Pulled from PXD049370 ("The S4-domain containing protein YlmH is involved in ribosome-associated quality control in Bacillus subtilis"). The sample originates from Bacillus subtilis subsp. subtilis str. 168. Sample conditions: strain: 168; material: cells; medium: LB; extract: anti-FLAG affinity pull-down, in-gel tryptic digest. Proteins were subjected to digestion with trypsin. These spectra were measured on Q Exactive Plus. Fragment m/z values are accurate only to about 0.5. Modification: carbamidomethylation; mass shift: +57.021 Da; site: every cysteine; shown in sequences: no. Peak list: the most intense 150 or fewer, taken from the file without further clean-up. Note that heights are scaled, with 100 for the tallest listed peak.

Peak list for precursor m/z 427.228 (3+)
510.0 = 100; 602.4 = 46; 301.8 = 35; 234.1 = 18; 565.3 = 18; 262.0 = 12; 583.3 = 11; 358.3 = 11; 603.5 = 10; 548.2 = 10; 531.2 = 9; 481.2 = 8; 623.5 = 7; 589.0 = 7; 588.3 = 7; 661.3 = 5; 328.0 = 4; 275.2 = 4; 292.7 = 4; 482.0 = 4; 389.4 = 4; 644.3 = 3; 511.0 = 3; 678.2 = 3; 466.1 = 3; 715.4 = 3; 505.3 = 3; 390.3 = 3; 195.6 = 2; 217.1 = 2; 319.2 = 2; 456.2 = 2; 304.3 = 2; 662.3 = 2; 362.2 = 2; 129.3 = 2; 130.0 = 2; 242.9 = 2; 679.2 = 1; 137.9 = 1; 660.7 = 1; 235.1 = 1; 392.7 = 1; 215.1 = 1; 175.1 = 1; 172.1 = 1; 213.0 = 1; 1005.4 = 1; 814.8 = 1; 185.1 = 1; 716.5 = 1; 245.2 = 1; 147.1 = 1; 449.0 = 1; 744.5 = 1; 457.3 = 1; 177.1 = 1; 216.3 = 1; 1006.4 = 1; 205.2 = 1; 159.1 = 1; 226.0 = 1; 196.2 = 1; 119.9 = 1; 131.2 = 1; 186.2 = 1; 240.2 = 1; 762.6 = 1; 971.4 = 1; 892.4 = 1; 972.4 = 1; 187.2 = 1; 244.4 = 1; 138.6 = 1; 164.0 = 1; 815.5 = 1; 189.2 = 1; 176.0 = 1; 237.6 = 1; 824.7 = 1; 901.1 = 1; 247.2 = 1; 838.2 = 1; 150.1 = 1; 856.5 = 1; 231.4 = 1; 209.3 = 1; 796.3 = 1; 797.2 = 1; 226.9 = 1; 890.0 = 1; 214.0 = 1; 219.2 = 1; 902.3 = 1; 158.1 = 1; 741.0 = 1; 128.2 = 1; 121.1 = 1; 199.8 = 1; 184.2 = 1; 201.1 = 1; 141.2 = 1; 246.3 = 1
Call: NFGFVIPDDKK
Reliability: near certain
PTMs: none
Formula: C60H90N14O17
Share of listed intensity explained: 79%
Backbone bonds with an ion: 8 of 10
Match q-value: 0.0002
From protein: Ribonuclease R (rnr, O32231)
Neutral mass: 1278.662 Da
Residues the ladder does not order: none
Identified fragments: 275.2 y2, 505.3 y4, 602.4 y5, 301.8 y5^2, 715.4 y6, 358.3 y6^2, 481.2 y8^2, 510.0 y9^2, 583.3 y10^2, 389.4 y10^3, 262.0 b2, 319.2 b3, 466.1 b4, 565.3 b5, 678.2 b6, 292.7 y5-18^2, 548.2 b5-17, 661.3 b6-17, 234.1 a2, 603.5 y5 13C, 662.3 b6-17 13C, 679.2 b6 13C, 716.5 y6 13C